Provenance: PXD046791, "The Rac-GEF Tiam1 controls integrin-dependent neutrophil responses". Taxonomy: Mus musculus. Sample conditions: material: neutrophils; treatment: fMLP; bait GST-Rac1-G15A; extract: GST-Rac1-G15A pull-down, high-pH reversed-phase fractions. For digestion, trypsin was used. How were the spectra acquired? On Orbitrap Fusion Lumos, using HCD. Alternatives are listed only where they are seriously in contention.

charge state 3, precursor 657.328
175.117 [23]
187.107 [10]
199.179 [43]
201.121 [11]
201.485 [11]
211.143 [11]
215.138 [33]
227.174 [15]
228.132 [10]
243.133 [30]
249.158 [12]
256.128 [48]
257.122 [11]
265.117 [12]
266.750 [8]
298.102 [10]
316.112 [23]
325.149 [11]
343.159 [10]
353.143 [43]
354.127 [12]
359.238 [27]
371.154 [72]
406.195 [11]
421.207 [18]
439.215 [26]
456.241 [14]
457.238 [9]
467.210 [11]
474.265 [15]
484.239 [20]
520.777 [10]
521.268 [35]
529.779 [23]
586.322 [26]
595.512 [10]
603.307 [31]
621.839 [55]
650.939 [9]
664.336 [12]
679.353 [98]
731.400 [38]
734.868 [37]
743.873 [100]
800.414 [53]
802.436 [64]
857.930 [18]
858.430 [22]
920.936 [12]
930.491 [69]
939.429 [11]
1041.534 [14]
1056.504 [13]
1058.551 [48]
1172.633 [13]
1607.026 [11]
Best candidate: [Formyl]-LNDLEDALQQAKEDLAR, probability 65%
Observed mass: 1968.962 Da
Peak annotations: 175.12 (y1), 215.14 (int. LE-CO), 228.13 (a2), 243.13 (int. LE), 256.13 (b2), 257.12 (int. QQ), 298.10 (int. EDA-H2O), 316.11 (int. EDA), 343.16 (a3), 353.14 (b3-H2O), 354.13 (b3-NH3), 359.24 (y3), 371.15 (b3), 456.24 (a4), 457.24 (y4-NH3), 467.21 (b4-NH3), 474.27 (y4), 484.24 (b4), 520.78 (y9-H2O²⁺), 521.27 (y9-NH3²⁺), 529.78 (y9²⁺), 586.32 (y10²⁺), 603.31 (y5), 621.84 (y11²⁺), 679.35 (y12²⁺), 731.40 (y6), 734.87 (y13-H2O²⁺), 743.87 (y13²⁺), 800.41 (y14²⁺), 802.44 (y7), 857.93 (y15²⁺), 858.43 (y15²⁺ iso1), 930.49 (y8), 1041.53 (y9-NH3), 1058.55 (y9)